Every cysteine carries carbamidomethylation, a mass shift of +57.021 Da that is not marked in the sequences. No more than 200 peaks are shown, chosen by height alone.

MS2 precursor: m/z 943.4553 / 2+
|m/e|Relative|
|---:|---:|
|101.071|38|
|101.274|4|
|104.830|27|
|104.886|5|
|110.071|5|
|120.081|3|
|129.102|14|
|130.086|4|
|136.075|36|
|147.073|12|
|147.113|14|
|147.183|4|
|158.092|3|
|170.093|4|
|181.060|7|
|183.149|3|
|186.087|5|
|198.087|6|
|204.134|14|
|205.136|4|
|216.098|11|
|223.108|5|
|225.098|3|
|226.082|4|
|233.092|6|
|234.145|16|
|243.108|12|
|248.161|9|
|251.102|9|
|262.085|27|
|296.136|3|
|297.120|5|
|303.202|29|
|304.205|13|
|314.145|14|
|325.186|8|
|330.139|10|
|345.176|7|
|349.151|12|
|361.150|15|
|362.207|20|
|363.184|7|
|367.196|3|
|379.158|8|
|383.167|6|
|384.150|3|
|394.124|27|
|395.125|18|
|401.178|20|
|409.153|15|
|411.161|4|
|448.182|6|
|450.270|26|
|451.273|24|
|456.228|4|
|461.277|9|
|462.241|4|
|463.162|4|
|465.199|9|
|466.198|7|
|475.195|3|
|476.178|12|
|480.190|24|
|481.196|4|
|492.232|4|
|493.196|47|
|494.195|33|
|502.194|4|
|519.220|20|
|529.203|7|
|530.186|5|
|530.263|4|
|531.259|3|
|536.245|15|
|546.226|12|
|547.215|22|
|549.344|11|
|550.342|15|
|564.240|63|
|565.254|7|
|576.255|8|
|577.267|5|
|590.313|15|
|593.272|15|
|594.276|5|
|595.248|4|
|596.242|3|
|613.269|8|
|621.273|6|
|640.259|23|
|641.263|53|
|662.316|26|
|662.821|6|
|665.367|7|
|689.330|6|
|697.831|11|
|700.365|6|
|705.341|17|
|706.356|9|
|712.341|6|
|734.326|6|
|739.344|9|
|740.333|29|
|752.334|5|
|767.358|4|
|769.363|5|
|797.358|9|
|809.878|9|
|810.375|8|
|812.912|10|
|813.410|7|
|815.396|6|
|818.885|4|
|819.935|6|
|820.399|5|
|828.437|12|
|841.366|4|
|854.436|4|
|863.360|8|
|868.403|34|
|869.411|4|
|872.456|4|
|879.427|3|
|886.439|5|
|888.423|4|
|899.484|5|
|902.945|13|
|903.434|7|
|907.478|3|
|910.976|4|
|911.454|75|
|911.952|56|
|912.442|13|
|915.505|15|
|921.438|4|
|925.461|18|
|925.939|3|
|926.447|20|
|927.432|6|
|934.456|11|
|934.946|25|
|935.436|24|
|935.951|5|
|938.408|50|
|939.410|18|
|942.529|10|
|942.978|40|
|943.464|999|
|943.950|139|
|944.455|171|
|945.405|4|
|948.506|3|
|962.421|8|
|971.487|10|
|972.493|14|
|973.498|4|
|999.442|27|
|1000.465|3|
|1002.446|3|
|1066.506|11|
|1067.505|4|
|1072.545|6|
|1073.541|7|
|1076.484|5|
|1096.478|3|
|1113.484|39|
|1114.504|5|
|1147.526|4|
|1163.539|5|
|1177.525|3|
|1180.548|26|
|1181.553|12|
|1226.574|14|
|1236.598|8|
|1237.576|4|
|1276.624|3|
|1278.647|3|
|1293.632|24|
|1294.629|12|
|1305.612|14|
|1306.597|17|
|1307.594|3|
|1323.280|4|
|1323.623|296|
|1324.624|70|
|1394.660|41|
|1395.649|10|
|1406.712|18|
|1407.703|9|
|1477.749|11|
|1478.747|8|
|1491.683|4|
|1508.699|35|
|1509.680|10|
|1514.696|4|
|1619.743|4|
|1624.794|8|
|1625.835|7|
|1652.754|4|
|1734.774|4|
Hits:
1) NM[+15.9949]FALLNKPGYEEESK 99%
Mods: oxidation on M2; Theoretical neutral mass: 1884.8928 Da; Precursor mass error: +1.7 ppm; Bond coverage: 14 of 15; Measured neutral mass: 1884.896 Da; Stretches of unproven order: G10-Y11
Peak annotations: 147.113 = y1 +K; 234.145 = y2 +S; 363.184 = y3 +E; 492.232 = y4 +E; 621.273 = y5 +E; 841.366 = y7 +GY; 938.408 = y8 +P; 1066.506 = y9 +K; 1180.548 = y10 +N; 1293.632 = y11 +L; 1406.712 = y12 +L; 1477.749 = y13 +A; 1624.794 = y14 +F; 812.912 = y14 2+; 886.439 = y15 2+ +M[+15.9949]; 262.085 = b2 +NM[+15.9949]; 409.153 = b3 +F; 480.190 = b4 +A; 593.272 = b5 +L; 706.356 = b6 +L; 820.399 = b7 +N; 948.506 = b8 +K; 1394.660 = b12; 697.831 = b12 2+; 1652.754 = b14 +EE; 129.102 = y1-H2O; 130.086 = y1-NH3; 345.176 = y3-H2O; 475.195 = y4-NH3; 854.436 = y15-CH4SO 2+; 198.087 = b2-CH4SO; 463.162 = b4-NH3; 576.255 = b5-NH3; 689.330 = b6-NH3; 911.454 = prec-CH4SO 2+; 934.456 = prec-H2O 2+; 934.946 = prec-NH3 2+; 120.081 = F immonium; 136.075 = Y immonium; 481.196 = b4 M+1; 594.276 = b5 M+1; 813.410 = y14 2+ M+1; 911.952 = prec-CH4SO 2+ M+1; 939.410 = y8 M+1; 1067.505 = y9 M+1; 1181.553 = y10 M+1; 1294.629 = y11 M+1; 1407.703 = y12 M+1; 1478.747 = y13 M+1
Likely interfering peptide: YSQNAPLNMYDEVNTK [z=2] - 248.161 = y2; 251.102 = b2; 379.158 = b3; 564.240 = b5; 590.313 = y5; 705.341 = y6; 868.403 = y7; 888.423 = b8; 999.442 = y8; 1113.484 = y9; 1226.574 = y10; 1323.623 = y11; 1508.699 = y13

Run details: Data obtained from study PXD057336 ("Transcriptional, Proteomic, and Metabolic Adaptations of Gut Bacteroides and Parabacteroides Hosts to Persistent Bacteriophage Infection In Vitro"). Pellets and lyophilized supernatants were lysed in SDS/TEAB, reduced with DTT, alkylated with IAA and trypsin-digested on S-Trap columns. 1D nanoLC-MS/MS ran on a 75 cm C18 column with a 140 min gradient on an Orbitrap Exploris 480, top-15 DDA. The digest was prepared with trypsin. Instrument: Orbitrap Exploris 480; fragmentation: HCD.